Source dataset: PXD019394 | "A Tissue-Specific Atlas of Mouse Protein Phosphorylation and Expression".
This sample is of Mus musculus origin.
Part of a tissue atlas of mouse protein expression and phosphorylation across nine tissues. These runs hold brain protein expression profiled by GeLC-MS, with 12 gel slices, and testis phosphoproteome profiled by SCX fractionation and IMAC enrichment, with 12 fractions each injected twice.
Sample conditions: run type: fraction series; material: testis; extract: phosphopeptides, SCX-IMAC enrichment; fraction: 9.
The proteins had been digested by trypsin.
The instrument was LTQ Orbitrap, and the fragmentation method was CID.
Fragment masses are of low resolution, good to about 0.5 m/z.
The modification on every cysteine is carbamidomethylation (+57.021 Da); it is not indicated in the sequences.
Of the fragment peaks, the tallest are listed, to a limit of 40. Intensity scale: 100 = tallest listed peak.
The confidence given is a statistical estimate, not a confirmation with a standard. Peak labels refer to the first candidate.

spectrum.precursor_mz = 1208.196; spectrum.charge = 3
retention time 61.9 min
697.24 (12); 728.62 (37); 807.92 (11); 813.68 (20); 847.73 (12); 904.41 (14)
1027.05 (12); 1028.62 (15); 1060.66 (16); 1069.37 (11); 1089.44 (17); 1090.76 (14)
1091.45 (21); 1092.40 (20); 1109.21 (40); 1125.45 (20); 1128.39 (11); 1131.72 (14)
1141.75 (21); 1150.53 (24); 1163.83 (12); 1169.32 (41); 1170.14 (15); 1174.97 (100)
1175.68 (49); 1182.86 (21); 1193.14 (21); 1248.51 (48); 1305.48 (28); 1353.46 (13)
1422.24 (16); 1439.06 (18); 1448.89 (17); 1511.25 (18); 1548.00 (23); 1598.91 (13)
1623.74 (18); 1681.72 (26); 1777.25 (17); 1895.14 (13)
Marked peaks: y14-H3PO4²⁺ = 807.92 | y17²⁺ = 1028.62 | y9 = 1089.44 | y19²⁺ = 1150.53 | parent-H3PO4³⁺ = 1175.68 | y21²⁺ = 1248.51 | y22²⁺ or b12-H2O = 1305.48 | b25²⁺ = 1439.06 | b27-H3PO4²⁺ or y26-NH3²⁺ = 1511.25 | y27²⁺ = 1548.00 | b29²⁺ = 1681.72
Best match: EPWDGKDGELPVEDDIDLS[+79.9663]DVELDDLEKDEL (confidence 90%)
Molecular formula: C152H233N34O66P
Backbone bonds with an ion: 7 of 30
Source protein: Protein disulfide-isomerase A6 (Pdia6, Q922R8)
Species: Mus musculus
Precursor neutral mass: 3621.566 Da
Stretches of unproven order: E1-D4, G5-L10, P11-V12, E13-D14, D15-E22, L23-D25, L26-D29, E30-L31